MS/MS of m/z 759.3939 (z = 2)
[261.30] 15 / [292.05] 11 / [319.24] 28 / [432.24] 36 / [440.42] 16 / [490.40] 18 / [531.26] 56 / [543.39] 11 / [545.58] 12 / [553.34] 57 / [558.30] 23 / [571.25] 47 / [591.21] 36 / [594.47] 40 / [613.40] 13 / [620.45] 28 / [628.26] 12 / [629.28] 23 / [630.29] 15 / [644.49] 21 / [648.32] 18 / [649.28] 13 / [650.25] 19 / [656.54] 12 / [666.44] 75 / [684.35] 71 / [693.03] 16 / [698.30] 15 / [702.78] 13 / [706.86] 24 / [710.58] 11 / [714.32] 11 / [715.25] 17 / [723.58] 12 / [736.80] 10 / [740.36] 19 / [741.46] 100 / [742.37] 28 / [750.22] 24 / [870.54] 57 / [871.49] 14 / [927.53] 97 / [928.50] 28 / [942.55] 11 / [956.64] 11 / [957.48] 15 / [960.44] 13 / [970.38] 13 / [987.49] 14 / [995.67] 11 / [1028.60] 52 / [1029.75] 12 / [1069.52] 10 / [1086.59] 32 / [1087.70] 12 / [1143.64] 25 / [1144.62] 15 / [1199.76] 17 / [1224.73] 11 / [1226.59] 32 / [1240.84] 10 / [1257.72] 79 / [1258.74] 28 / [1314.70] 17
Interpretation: IFNDTGPEIVIDGK, 99%
Modified residues: none
Precursor error: -2.7 ppm
Explained intensity: 44%
From protein: Lipoprotein (MXAN_2793, Q1D8L3)
Organism: Myxococcus xanthus
Measured neutral mass: 1516.773 Da
Matched peaks:
261.30	b2
319.24	y3
432.24	y4
490.40	b4
531.26	y5
591.21	b5
644.49	y6
648.32	b6
870.54	y8
871.49	y8 isotope
927.53	y9
928.50	y9 isotope
987.49	b9
1028.60	y10
1029.75	y10 isotope
1069.52	b10-NH3
1086.59	b10
1087.70	b10 isotope
1143.64	y11
1144.62	y11 isotope
1199.76	b11
1257.72	y12
1258.74	y12 isotope
1314.70	b12

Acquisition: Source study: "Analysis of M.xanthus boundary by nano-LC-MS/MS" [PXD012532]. The analysed material came from Myxococcus xanthus DK 1622. Digested with trypsin. Data were collected with CID fragmentation on LTQ Orbitrap Velos. Fragment tolerance: 0.5 m/z.